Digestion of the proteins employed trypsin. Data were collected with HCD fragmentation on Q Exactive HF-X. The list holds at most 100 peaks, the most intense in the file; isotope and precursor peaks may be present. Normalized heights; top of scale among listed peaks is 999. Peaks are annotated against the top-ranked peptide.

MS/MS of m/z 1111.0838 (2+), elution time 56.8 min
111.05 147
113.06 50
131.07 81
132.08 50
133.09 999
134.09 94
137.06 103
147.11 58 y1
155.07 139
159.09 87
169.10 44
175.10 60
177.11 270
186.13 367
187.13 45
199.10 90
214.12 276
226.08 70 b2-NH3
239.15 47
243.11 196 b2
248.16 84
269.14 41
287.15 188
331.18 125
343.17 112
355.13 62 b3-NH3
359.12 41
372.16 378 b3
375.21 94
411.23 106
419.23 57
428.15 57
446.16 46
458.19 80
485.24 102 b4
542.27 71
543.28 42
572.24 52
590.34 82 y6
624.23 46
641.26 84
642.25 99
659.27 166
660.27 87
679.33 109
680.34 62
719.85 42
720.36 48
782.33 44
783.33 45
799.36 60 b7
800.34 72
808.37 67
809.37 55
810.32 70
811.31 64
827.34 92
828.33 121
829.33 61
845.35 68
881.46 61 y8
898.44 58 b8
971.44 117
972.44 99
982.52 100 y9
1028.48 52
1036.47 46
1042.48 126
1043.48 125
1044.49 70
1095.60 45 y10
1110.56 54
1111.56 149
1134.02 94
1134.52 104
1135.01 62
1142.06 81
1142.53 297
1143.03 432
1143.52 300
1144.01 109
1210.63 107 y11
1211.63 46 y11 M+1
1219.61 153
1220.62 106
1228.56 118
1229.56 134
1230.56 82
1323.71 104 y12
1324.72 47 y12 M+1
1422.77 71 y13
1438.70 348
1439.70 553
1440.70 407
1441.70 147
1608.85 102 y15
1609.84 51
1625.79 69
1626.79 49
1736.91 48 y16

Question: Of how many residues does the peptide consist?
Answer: The peptide has 20 residues.

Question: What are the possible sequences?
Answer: NQEIQGEVIDITYQGMGVVK
Confidence in the match: 0.90

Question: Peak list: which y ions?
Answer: y1, y6, y8, y9, y10, y11, y12, y13, y15 and y16.